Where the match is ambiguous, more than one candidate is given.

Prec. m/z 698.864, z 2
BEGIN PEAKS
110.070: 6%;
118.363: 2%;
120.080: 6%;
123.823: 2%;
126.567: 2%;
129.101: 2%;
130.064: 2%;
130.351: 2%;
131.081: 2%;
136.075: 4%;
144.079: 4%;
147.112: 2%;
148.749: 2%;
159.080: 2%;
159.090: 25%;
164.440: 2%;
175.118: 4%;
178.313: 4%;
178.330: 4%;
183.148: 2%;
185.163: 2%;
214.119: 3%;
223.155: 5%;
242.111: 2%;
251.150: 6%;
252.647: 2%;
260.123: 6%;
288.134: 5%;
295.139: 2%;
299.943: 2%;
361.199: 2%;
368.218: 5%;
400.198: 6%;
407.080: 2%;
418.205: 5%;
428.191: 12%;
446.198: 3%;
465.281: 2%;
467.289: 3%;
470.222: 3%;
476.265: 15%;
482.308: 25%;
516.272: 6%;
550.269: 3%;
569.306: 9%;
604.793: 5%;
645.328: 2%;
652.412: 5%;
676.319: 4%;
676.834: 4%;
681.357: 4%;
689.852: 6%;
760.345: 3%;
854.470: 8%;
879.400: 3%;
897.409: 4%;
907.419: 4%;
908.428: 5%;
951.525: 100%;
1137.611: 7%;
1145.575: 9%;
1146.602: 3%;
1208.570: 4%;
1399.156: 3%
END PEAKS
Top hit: SATWPSDAVPPLR
Match confidence: 99%
Mods: none; Theoretical neutral mass: 1395.7147 Da; Share of listed intensity explained: 62%; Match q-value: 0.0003; Measured neutral mass: 1395.713 Da; Residues whose order the peaks leave open: S1-T3, S6-D7, A8-V9, P10-L12
Assigned peaks:
BEGIN PEAKS
110.070: 6% [unknown];
118.363: 2% [unknown];
120.080: 6% [unknown];
123.823: 2% [unknown];
126.567: 2% [unknown];
129.101: 2% [unknown];
130.064: 2% [unknown];
130.351: 2% [unknown];
131.081: 2% [a2];
136.075: 4% [unknown];
144.079: 4% [unknown];
147.112: 2% [unknown];
148.749: 2% [unknown];
159.080: 2% [unknown];
159.090: 25% [imm W];
164.440: 2% [unknown];
175.118: 4% [y1];
178.313: 4% [unknown];
178.330: 4% [unknown];
183.148: 2% [unknown];
185.163: 2% [unknown];
214.119: 3% [unknown];
223.155: 5% [unknown];
242.111: 2% [b3-H2O];
251.150: 6% [unknown];
252.647: 2% [unknown];
260.123: 6% [b3];
288.134: 5% [internal-TW];
295.139: 2% [unknown];
299.943: 2% [unknown];
361.199: 2% [unknown];
368.218: 5% [unknown];
400.198: 6% [unknown];
407.080: 2% [unknown];
418.205: 5% [a4];
428.191: 12% [b4-H2O];
446.198: 3% [b4];
465.281: 2% [y4-NH3];
467.289: 3% [unknown];
470.222: 3% [internal-PSDAV];
476.265: 15% [y9++];
482.308: 25% [y4];
516.272: 6% [unknown];
550.269: 3% [unknown];
569.306: 9% [y10++];
604.793: 5% [unknown];
645.328: 2% [unknown];
652.412: 5% [y6];
676.319: 4% [unknown];
676.834: 4% [unknown];
681.357: 4% [unknown];
689.852: 6% [precursor-H2O++];
760.345: 3% [unknown];
854.470: 8% [y8];
879.400: 3% [unknown];
897.409: 4% [b9-H2O];
907.419: 4% [unknown];
908.428: 5% [unknown];
951.525: 100% [y9];
1137.611: 7% [y10];
1145.575: 9% [unknown];
1146.602: 3% [unknown];
1208.570: 4% [unknown];
1399.156: 3% [unknown]
END PEAKS

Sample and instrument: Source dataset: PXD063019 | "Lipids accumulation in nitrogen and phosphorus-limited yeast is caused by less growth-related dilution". Organisms in this study: Yarrowia lipolytica and Rhodotorula toruloides. For digestion, trypsin was used. For these spectra the fragmentation method was HCD.